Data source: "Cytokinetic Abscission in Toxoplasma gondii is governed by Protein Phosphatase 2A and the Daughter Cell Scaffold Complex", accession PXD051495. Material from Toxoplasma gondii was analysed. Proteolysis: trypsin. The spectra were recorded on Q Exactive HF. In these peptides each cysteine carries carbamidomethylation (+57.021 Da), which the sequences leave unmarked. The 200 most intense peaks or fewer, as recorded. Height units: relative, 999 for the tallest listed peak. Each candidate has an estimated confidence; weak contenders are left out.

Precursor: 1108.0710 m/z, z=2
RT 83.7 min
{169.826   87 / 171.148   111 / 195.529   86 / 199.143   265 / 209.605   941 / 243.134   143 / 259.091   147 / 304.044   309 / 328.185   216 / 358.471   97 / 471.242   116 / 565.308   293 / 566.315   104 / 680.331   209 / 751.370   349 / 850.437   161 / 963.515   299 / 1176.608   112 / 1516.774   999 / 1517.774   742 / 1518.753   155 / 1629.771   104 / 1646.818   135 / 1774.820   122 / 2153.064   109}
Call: VVELEEPDNNILVADTAAFR (good)
Mods: none; Elemental formula: C97H155N25O34; Mass error: +4.8 ppm; Share of listed intensity explained: 67%; Bonds covered: 8 of 19; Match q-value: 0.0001; Protein: Anonymous antigen-1, putative (TGME49_312630, S8ERI9); Location: 674-693; Protein's organism: Toxoplasma gondii
Interpreted peaks: a2 (171.148), b2 (199.143), internal EL (243.134), internal EE (259.091), b3 (328.185), internal VELE (471.242), y5 (565.308), y5 isotope (566.315), y6 (680.331), y7 (751.370), y8 (850.437), y9 (963.515), y14 (1516.774), y14 isotope (1517.774), b14-NH3 (1518.753)